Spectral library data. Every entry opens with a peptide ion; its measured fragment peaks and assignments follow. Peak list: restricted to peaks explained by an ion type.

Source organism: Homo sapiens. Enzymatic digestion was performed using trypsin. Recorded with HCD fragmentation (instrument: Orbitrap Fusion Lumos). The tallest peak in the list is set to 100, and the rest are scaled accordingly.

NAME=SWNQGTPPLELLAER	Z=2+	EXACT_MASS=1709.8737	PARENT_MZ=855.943
m/e	norm. int.	Ion
159.091	3	imm W
175.118	3	y1
186.087	2	internal QG
243.108	8	internal NQ
246.123	7	a2
274.118	14	b2
300.130	2	internal NQG
304.161	1	y2
375.198	4	y3
388.161	4	b3
401.178	3	internal NQGT
488.282	3	y4
499.193	1	b4-17
516.220	3	b4
519.302	13	y9^2+
601.366	4	y5
653.361	1	y12-18^2+
656.277	3	b6-18
657.264	3	b6-17
674.288	2	b6
710.382	3	y13-18^2+
730.410	3	y6
846.939	1	prec-18^2+
847.432	2	prec-17^2+
940.545	8	y8
1020.573	2	y9-17
1037.597	100	y9
1138.644	9	y10
1177.654	5	y11-18
1195.666	26	y11
1305.713	2	y12-18
1306.701	3	y12-17
1323.723	6	y12
1437.767	4	y13
Conf.: almost certain, 99%

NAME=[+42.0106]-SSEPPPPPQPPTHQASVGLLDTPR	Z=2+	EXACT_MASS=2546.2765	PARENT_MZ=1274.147
m/e	norm. int.	Ion
167.118	3	internal PP-28
195.113	4	internal PP
199.071	7	b2-18
217.081	3	b2
272.172	3	y2
314.135	4	internal SEP
323.172	3	internal PPQ
328.114	14	b3-18
346.124	21	b3
373.219	19	y3
420.225	9	internal PPPQ
443.177	14	b4
488.247	3	y4
517.278	8	internal PPPPQ
540.230	13	b5
601.330	2	y5
614.329	15	internal PPPPPQ
637.282	7	b6
771.437	6	y7
794.925	22	y15^2+
907.482	7	y17^2+
956.007	24	y18^2+
996.026	6	y19-17^2+
1004.534	45	y19^2+
1005.035	85	y19^2+ iso1
1028.579	4	y10
1053.060	24	y20^2+
1053.562	56	y20^2+ iso1
1101.586	40	y21^2+
1102.088	100	y21^2+ iso1
1156.628	4	y11
1265.641	8	prec-17^2+
1588.844	33	y15
1813.959	11	y17
1911.002	13	y18
1912.006	18	y18 iso1
Conf.: almost certain, 99%

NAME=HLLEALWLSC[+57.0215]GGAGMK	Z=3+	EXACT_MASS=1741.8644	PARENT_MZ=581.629
m/e	norm. int.	Ion
110.071	8	imm H
129.102	13	y1-18
147.112	11	y1
159.091	64	imm W
335.175	6	y3
340.646	7	y7^2+
520.254	22	y6
564.313	22	b5
649.402	8	a6
659.380	8	b6-18
677.398	64	b6
680.285	27	y7
767.316	100	y8
835.486	6	a7
863.475	36	b7
880.399	34	y9
1066.478	11	y10
Conf.: almost certain, 99%

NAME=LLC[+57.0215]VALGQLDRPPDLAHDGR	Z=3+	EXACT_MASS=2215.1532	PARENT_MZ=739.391
m/e	norm. int.	Ion
110.071	3	imm H
133.043	14	imm C(cam)
175.119	4	y1
199.180	34	a2
227.175	18	b2
232.111	16	internal C[+57.0215]V-28
232.140	29	y2
260.106	10	internal C[+57.0215]V
274.122	4	internal LC[+57.0215]
331.143	15	internal C[+57.0215]VA
387.206	26	b3
444.227	9	internal LC[+57.0215]VA
486.275	4	b4
529.316	5	a5
557.312	8	b5
567.294	21	y10^2+
624.808	5	y11^2+
664.001	3	y18^3+
668.348	18	y6
681.349	7	y12^2+
745.379	13	y13^2+
773.889	92	y14^2+
821.426	3	y15-18^2+
821.915	4	y15-17^2+
830.431	56	y15^2+
857.433	5	y16-17^2+
865.950	100	y16^2+
880.434	6	y8
915.483	50	y17^2+
977.479	9	y9
986.494	3	y18-18^2+
986.989	5	y18-17^2+
995.499	80	y18^2+
1052.039	7	y19^2+
Conf.: almost certain, 99%